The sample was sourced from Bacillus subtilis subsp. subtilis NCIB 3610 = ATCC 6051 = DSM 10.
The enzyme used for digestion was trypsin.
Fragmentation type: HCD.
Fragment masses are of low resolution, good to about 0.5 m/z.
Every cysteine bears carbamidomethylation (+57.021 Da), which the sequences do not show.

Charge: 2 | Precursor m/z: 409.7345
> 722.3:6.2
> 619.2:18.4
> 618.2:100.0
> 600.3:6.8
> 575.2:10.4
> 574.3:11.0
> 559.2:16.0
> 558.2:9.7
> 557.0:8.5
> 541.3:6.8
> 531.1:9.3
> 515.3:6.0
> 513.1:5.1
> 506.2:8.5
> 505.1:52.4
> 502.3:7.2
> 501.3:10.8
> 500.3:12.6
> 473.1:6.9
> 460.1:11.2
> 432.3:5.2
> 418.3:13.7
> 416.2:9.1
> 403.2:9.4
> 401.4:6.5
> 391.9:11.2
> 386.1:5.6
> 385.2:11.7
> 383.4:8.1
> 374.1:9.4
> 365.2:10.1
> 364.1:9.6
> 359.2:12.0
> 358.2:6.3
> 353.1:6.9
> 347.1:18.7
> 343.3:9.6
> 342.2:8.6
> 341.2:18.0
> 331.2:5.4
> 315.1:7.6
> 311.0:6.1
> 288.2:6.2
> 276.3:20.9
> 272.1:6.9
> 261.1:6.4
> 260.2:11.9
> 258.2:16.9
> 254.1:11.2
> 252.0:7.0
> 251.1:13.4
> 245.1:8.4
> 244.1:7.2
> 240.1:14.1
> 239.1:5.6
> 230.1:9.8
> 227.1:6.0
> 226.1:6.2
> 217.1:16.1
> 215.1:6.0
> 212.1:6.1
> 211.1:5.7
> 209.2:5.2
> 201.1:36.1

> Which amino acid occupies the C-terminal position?
Lysine [K].

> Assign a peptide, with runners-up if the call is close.
SLLSAAEK
Chance of being right: 0.99

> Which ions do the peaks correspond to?
347.1,y3
418.3,y4
505.1,y5
618.2,y6
201.1,b2
600.3,y6-18
506.2,y5 iso1
619.2,y6 iso1

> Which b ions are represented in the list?
b2.